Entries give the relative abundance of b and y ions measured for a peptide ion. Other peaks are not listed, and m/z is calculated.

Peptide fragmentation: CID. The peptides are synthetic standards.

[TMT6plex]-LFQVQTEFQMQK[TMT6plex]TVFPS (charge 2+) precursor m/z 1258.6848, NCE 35
mz[1157.637]=100 = b15^2
mz[1084.103]=29 = b14^2
mz[1075.599]=20 = b7
mz[1034.569]=14 = b13^2
mz[1035.604]=14 = y7
mz[984.045]=8 = b12^2
mz[618.381]=5 = b3
mz[717.450]=5 = b4
mz[845.508]=5 = b5
mz[1222.667]=4 = b8
mz[1350.725]=4 = b9
mz[1441.771]=3 = y10
mz[490.323]=2 = b2
mz[907.545]=2 = y6
mz[946.556]=2 = b6
mz[1166.644]=2 = y8
mz[1206.163]=2 = b16^2
mz[1481.766]=2 = b10
mz[1609.825]=2 = b11
mz[1671.861]=2 = y12
mz[1294.703]=1 = y9
mz[1570.814]=1 = y11
mz[1799.920]=1 = y13
mz[1898.988]=1 = y14

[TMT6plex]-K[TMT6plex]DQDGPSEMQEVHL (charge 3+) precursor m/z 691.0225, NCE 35
mz[901.953]=100 = b12^2
mz[852.419]=86 = b11^2
mz[473.274]=40 = b4^2
mz[658.348]=21 = b8^2
mz[787.898]=15 = b10^2
mz[351.731]=13 = b2^2
mz[269.161]=10 = y2
mz[723.869]=10 = b9^2
mz[945.541]=8 = b4
mz[1126.520]=6 = y10
mz[625.330]=5 = y5
mz[702.455]=4 = b2
mz[368.229]=3 = y3
mz[501.785]=3 = b5^2
mz[593.827]=3 = b7^2
mz[294.218]=2 = b1^2
mz[415.760]=2 = b3^2
mz[587.428]=2 = b1
mz[756.371]=2 = y6
mz[830.514]=2 = b3
mz[550.311]=1 = b6^2
mz[972.445]=1 = y8

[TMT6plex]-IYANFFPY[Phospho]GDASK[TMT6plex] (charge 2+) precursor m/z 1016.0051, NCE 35
mz[985.534]=100 = b6
mz[1046.476]=71 = y7
mz[838.466]=57 = b5
mz[534.345]=44 = y3
mz[1193.544]=41 = y8
mz[691.398]=28 = b4
mz[1497.665]=27 = b10
mz[577.355]=15 = b3
mz[506.318]=14 = b2
mz[376.276]=13 = y1
mz[949.423]=13 = y6
mz[1340.613]=12 = y9
mz[343.254]=11 = b1
mz[1454.656]=11 = y10
mz[1688.756]=10 = y12
mz[1525.693]=9 = y11
mz[706.393]=7 = y5
mz[463.308]=6 = y2
mz[844.882]=3 = y12^2
mz[1568.702]=3 = b11
mz[523.742]=2 = y7^2
mz[649.372]=2 = y4
mz[1082.587]=2 = b7
mz[1325.617]=2 = b8
mz[1382.638]=1 = b9
mz[1655.734]=1 = b12

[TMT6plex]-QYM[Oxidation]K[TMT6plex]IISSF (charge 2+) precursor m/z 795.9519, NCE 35
mz[669.896]=100 = b7^2
mz[626.380]=88 = b6^2
mz[713.412]=87 = b8^2
mz[569.838]=60 = b5^2
mz[358.229]=31 = b1
mz[513.296]=19 = b4^2
mz[521.292]=18 = b2
mz[1233.675]=17 = y8
mz[668.328]=12 = b3
mz[923.576]=12 = y6
mz[1070.612]=6 = y7
mz[1138.669]=6 = b5
mz[1025.585]=4 = b4
mz[1251.754]=3 = b6
mz[617.341]=2 = y8^2
mz[453.234]=1 = y4
mz[566.318]=1 = y5

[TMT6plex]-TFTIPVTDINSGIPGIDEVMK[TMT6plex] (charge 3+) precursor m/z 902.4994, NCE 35
mz[1117.612]=100 = y8
mz[559.310]=80 = y8^2
mz[692.418]=43 = b4
mz[1588.878]=22 = b13
mz[850.454]=15 = y5
mz[507.316]=12 = y2
mz[376.276]=8 = y1
mz[888.539]=8 = b6
mz[1217.698]=6 = b9
mz[606.385]=5 = y3
mz[1104.614]=5 = b8
mz[735.427]=4 = y4
mz[789.471]=4 = b5
mz[1007.540]=4 = y17^2
mz[615.852]=3 = y9^2
mz[989.587]=3 = b7
mz[1020.560]=3 = y7
mz[1475.794]=3 = b12
mz[579.334]=2 = b3
mz[687.879]=2 = y11^2
mz[1331.741]=2 = b10
mz[744.900]=1 = y12^2
mz[858.956]=1 = y14^2
mz[963.538]=1 = y6
mz[1230.697]=1 = y9
mz[1287.718]=1 = y10
mz[1418.773]=1 = b11

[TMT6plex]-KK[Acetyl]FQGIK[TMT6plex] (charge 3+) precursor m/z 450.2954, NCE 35
mz[487.305]=100 = b6^2
mz[376.276]=99 = y1
mz[546.381]=88 = y3
mz[402.252]=58 = b4^2
mz[528.371]=57 = b2
mz[411.258]=52 = y5^2
mz[338.223]=44 = b3^2
mz[430.763]=41 = b5^2
mz[489.360]=32 = y2
mz[337.724]=26 = y4^2
mz[675.439]=24 = b3
mz[674.440]=17 = y4
mz[264.689]=13 = b2^2
mz[358.265]=5 = b1
mz[821.508]=3 = y5
mz[245.184]=2 = y2^2
mz[273.694]=2 = y3^2
mz[496.311]=2 = y6^2

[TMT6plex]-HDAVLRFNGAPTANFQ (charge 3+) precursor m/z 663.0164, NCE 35
mz[921.547]=100 = b6
mz[847.452]=56 = b14^2
mz[655.862]=26 = b10^2
mz[790.431]=25 = b13^2
mz[677.325]=22 = y6
mz[652.362]=16 = b4
mz[620.343]=15 = b9^2
mz[591.833]=12 = b8^2
mz[754.912]=11 = b12^2
mz[461.277]=7 = b6^2
mz[580.273]=6 = y5
mz[765.446]=6 = b5
mz[294.145]=5 = y2
mz[534.811]=5 = b7^2
mz[482.256]=4 = b2
mz[717.878]=3 = y13^2
mz[805.384]=3 = y8
mz[277.150]=2 = b3^2
mz[408.188]=2 = y3
mz[479.225]=2 = y4
mz[704.388]=2 = b11^2
mz[748.362]=2 = y7
mz[753.397]=1 = y14^2
mz[1066.495]=1 = y10